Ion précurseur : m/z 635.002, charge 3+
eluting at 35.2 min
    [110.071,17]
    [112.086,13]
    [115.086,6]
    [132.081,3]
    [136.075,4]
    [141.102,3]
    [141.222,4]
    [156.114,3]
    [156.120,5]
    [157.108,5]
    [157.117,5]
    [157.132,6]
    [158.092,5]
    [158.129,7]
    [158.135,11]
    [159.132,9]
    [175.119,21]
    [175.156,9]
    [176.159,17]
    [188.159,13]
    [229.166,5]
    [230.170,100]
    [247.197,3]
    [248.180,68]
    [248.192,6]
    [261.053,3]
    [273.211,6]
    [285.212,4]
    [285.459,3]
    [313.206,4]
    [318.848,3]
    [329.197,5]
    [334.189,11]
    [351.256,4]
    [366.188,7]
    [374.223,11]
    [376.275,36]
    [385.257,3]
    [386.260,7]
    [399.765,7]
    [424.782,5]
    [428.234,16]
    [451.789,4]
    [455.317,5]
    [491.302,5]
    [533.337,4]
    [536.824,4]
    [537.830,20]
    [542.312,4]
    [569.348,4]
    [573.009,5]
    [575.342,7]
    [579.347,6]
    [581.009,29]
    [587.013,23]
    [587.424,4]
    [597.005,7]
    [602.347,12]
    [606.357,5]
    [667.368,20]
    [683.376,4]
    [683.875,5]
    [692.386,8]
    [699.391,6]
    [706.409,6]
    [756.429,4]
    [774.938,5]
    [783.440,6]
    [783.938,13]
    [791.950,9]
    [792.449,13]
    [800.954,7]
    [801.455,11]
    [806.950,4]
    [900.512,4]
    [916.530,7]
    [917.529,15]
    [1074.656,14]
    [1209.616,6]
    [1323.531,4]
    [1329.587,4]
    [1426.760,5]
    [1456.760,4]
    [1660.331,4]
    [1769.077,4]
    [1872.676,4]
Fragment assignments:
376.275	y1+ +K(tmt)
491.302	y2+ +D
424.782	y3++ +K(tmt)
1074.656	y5+ +PE
537.830	y5++
579.347	y6-H3PO4++
428.234	b2-CH4SO+
366.188	b4-H3PO4++
602.347	prec-H3PO4+++
112.086	immonium R-NH3
230.170	tag ion
Candidates, best first:
- (tmt)-M(ox)DRT(ph)PEK(tmt)DK(tmt) - 90%
PTMs: a TMT 6/10/11-plex tag on the N-terminus, oxidation on M1, phosphorylation on T4, a TMT 6/10/11-plex tag on K7 and a TMT 6/10/11-plex tag on K9
Molecular formula: C69[13C]12H139N17[15N]3O27PS
Share of listed intensity explained: 28%
Cleavages seen: 4 of 8
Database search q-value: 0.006
Species: Homo sapiens
Residues whose order the peaks leave open: M1-T4, P5-E6

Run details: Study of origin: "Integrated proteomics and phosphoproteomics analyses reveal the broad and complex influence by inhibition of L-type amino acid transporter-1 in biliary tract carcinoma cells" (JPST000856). Organism of origin: Homo sapiens. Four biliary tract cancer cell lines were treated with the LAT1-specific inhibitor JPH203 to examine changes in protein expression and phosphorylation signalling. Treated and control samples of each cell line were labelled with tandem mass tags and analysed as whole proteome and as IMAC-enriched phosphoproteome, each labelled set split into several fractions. Recorded for this sample: strain: KKU-100; material: biliary tract cancer cells; extract: IMAC phosphopeptide enrichment. For digestion, trypsin was used. Measurements were performed with Q Exactive as the instrument.